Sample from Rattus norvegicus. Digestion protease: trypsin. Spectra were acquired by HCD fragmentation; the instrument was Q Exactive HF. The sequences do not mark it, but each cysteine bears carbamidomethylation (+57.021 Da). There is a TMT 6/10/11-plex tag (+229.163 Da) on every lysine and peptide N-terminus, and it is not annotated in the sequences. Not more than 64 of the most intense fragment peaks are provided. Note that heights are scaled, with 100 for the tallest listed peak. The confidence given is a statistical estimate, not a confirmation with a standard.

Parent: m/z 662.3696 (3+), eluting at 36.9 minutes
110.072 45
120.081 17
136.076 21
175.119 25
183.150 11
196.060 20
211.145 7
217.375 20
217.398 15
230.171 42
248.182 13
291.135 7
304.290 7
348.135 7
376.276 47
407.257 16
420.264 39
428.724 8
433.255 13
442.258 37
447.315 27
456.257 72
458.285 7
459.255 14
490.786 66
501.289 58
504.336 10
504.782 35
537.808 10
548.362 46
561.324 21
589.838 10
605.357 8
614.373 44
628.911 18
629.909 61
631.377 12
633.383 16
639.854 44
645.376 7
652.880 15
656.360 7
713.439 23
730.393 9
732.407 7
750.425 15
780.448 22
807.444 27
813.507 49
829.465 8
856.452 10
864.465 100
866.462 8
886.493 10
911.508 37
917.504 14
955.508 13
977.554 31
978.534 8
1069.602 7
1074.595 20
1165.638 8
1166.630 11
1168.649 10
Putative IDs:
#1 GDGP[+15.9949]VQGVIHFEQK [65%]
Peak annotations:
376.276: y1
110.072: Imm-H
230.171: whole tag
780.448: y4
120.081: Imm-F
633.383: y3
917.504: y5
459.255: y5++
955.508: b8
1168.649: y8-H2O
504.336: y2
856.452: b7
656.360: precursor-H2O+++